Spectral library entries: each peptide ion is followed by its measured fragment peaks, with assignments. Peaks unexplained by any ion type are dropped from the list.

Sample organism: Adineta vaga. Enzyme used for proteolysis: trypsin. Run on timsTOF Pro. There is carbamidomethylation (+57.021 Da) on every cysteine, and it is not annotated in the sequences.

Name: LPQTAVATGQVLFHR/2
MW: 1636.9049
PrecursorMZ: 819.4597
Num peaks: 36
211.1465 8 b2
226.1181 10 PQ internal
339.2085 6 b3
398.2070 12 PQTA internal
440.2590 7 b4
459.2447 22 y3
479.2615 12 y8++
493.2780 20 b5-H2O
494.2621 7 b5-NH3
497.2709 17 PQTAV internal
511.2889 16 b5
514.7859 7 y9++
572.3345 34 y4
582.3615 15 a6
610.3510 36 b6
671.3995 22 y5
681.3942 21 b7
705.3901 10 y13-H2O++
705.8848 13 y13-NH3++
706.3822 20 y13-NH3++ iso1
714.3887 9 y13++
753.9159 11 y14-H2O++
754.3981 7 y14-NH3++
762.9182 79 y14++
782.4420 13 b8
799.4525 7 y6
810.4595 23 prec-H2O++
810.9517 28 prec-NH3++
856.4746 30 y7
957.5290 52 y8
1028.5632 100 y9
1127.6296 29 y10
1198.6699 40 y11
1299.7296 10 y12
1427.7788 6 y13
1463.7854 6 b14
Probability: 99%

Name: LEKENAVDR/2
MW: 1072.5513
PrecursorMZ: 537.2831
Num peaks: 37
215.1394 3 a2
240.1355 6 EK-H2O internal
243.1345 3 b2
258.1459 2 EK internal
273.1210 2 y2-NH3
285.1584 2 NAV internal
290.1466 5 y2
297.1202 1 ENA-H2O internal
315.1312 1 ENA internal
369.1784 3 EKE-H2O internal
371.2290 2 b3
372.1888 2 y3-NH3
387.1897 3 EKE internal
389.2163 9 y3
407.2158 1 y7-H2O++
407.7090 9 y7-NH3++
416.2212 42 y7++
443.2265 2 y4-NH3
460.2535 16 y4
471.7377 11 y8-H2O++
480.7426 15 y8++
482.2604 5 b4-H2O
500.2734 9 b4
528.2792 5 prec-H2O++
528.7758 6 prec-NH3++
557.2698 7 y5-NH3
574.2966 60 y5
614.3157 3 b5
685.3298 11 y6-H2O
686.3193 7 y6-NH3
703.3394 100 y6
813.4231 2 y7-H2O
814.4075 6 y7-NH3
831.4336 59 y7
899.4484 2 b8
942.4678 4 y8-H2O
960.4753 16 y8
Probability: 99%

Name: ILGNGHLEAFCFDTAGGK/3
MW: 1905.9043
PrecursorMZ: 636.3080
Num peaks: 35
227.1764 2 b2
261.1573 3 y3
332.1951 5 y4
348.1738 2 y7++
366.1522 6 GNGH internal
417.7295 2 b8++
423.1370 2 CFD internal
428.1893 6 y8++
433.2407 14 y5
501.7237 3 y9++
548.2692 20 y6
564.3254 4 a6
592.3221 11 b6
677.3283 2 y7-H2O
695.3350 36 y7
705.4070 2 b7
726.8325 7 y13++
755.3463 7 y14++
806.4532 2 a8
812.3671 9 y15++
831.8715 9 y16-H2O++
834.4512 7 b8
838.3454 2 y8-NH3
840.8759 100 y16++
855.3656 29 y8
888.4147 5 y17-H2O++
888.4633 3 b9-NH3
897.4171 55 y17++
905.4835 12 b9
1002.4335 15 y9
1052.5488 8 b10
1073.4707 12 y10
1184.5076 2 y11-H2O
1202.5177 12 y11
1315.5927 6 y12
Probability: 99%

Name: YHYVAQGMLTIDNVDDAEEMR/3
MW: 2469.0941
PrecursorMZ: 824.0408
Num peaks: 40
301.1296 15 b2
306.1589 8 y2
401.6813 9 b7-NH3++
435.1998 8 y3
532.2570 10 b9++
563.2632 19 b4
564.2438 8 y4
573.7790 38 b10-H2O++
582.7806 30 b10++
630.3218 6 b11-H2O++
630.8174 8 b11-NH3++
634.2987 25 b5
635.2791 20 y5
639.3222 5 b11++
645.2728 7 y11-NH3++
695.8051 16 y12-NH3++
696.8375 10 b12++
697.3364 12 b12++ iso1
704.3150 10 y12++
750.3041 18 y6
753.8567 20 b13++
762.3530 17 b6
803.3886 9 b14++
818.3676 14 prec-NH3+++
819.3785 43 b7
847.3357 7 y7-H2O
865.3391 100 y7
922.4279 7 a8
933.3876 7 b8-NH3
950.4152 55 b8
964.4046 23 y8
1061.4220 6 y9-NH3
1063.4974 26 b9
1078.4432 18 y9
1146.5442 8 b10-H2O
1164.5533 10 b10
1176.4442 9 y10-NH3
1193.4747 36 y10
1306.5720 6 y11
1407.6187 7 y12
Probability: 99%

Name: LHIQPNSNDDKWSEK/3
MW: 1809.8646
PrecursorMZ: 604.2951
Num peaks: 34
251.1501 43 b2
330.1835 12 y5-H2O++
352.2009 12 b6++
363.1871 14 y3
364.2360 43 b3
379.2101 27 HIQ internal
386.7124 23 b7-H2O++
396.6970 13 y6++
492.2928 79 b4
546.2449 20 y9-NH3++
549.2629 45 y4
554.7468 16 y9++
566.6014 81 y14+++
598.2882 21 prec-H2O+++
598.6310 13 prec-NH3+++
651.7853 36 y11-NH3++
660.3005 87 y11++
677.3580 22 y5
703.3905 28 b6
715.3192 22 y12-H2O++
715.8190 86 y12-NH3++
724.3286 23 y12++
724.8314 28 y12++ iso1
725.3307 34 y12++ iso2
759.8521 13 b13-NH3++
780.8669 58 y13++
781.3690 100 y13++ iso1
790.4172 20 b7
792.3854 15 y6
849.4019 34 y14++
1004.4258 13 y8-NH3
1019.4985 12 b9
1021.4717 16 y8
1319.5902 15 y11
Probability: 99%